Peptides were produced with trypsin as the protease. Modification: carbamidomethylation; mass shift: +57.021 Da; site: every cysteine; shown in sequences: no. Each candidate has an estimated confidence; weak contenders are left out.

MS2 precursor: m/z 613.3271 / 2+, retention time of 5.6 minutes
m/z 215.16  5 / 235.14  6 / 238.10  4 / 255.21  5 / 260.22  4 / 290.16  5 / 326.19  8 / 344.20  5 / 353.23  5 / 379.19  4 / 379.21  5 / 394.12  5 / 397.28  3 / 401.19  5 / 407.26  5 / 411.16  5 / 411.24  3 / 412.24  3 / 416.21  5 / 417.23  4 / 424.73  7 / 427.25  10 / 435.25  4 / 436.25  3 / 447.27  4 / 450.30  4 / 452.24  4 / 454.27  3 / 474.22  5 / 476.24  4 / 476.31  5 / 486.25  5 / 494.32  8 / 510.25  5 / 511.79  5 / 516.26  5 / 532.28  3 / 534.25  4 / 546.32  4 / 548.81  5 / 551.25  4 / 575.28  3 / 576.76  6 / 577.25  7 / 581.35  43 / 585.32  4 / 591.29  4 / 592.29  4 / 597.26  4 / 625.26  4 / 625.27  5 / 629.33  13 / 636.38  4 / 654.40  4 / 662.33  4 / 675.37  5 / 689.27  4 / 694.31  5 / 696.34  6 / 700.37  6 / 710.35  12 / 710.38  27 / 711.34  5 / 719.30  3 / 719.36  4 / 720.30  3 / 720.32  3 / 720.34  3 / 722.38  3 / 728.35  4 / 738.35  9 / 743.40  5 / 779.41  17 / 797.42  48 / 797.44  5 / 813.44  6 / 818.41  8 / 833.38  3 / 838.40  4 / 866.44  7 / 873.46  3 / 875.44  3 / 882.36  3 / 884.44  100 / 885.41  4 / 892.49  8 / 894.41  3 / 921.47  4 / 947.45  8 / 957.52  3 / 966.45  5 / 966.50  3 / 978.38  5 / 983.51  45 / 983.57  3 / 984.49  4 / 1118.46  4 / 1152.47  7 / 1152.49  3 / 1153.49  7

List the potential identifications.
{"ELVSSESPHLK": "99%"}

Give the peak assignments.
mz,ion
581.35,y5+
710.38,y6+
797.42,y7+
884.44,y8+
983.51,y9+
548.81,y10++
516.26,b5+
966.45,b9+
779.41,y7-H2O+
866.44,y8-H2O+
966.50,y9-NH3+

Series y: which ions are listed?
y5, y6, y7, y8, y9 and y10.

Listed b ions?
b5 and b9.

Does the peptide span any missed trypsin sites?
None were missed.

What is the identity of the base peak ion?
m/z 884.44 represents y8+, namely the last 8 residues (SSESPHLK), charge 1+.